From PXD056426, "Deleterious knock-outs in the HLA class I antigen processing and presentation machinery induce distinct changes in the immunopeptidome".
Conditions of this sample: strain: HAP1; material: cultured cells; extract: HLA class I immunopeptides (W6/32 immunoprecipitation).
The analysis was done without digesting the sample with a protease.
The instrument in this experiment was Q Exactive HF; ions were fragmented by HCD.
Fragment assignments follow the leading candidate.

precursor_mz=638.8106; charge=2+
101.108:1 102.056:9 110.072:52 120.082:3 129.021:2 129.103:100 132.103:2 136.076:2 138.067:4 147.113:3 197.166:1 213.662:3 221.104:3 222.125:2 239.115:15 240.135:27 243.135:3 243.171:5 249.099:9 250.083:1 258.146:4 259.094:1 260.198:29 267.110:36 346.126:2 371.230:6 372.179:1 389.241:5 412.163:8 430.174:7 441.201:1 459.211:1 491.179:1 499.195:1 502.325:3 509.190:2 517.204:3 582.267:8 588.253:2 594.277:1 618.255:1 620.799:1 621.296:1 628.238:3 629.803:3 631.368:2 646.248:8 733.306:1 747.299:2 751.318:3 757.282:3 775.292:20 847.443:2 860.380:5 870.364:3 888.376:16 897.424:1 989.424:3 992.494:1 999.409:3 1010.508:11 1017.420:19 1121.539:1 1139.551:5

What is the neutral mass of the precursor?
1275.607 Da, calculated as (m/z − 1.00728) × 2.

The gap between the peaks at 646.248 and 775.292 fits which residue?
Between the peaks lies a gap of 129.044, matching glutamate (E), for which the residue mass is 129.043.

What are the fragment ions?
y1 +L (132.103) | y2 +K (260.198) | y3 +E (389.241) | y4 +L (502.325) | y5 +E (631.368) | y7 +SE (847.443) | y8 +Y (1010.508) | y9 +E (1139.551) | b2 +HE (267.110) | b3 +Y (430.174) | b4 +S (517.204) | b5 +E (646.248) | b6 +E (775.292) | b7 +L (888.376) | b8 +E (1017.420) | y2-NH3 (243.171) | y3-H2O (371.230) | y8-H2O (992.494) | y9-H2O (1121.539) | b2-H2O (249.099) | b3-H2O (412.163) | b4-H2O (499.195) | b5-H2O (628.238) | b6-H2O (757.282) | b7-H2O (870.364) | b8-H2O (999.409) | a2 (239.115) | a5 (618.255) | a6 (747.299) | a7 (860.380) | a8 (989.424) | p-H2O^2 (629.803) | EK-H2O internal (240.135) | EL internal (243.135) | EK internal (258.146) | EE internal (259.094) | SEE internal (346.126) | EEL internal (372.179) | SEEL internal (459.211) | EYSE internal (509.190) | imm. K (101.108) | imm. E (102.056) | imm. H (110.072) | imm. Y (136.076)

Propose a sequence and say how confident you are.
HEYSEELEKL (0.99)

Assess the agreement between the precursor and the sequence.
The calculated m/z equals 638.8064; accordingly, the error equals +6.5 ppm.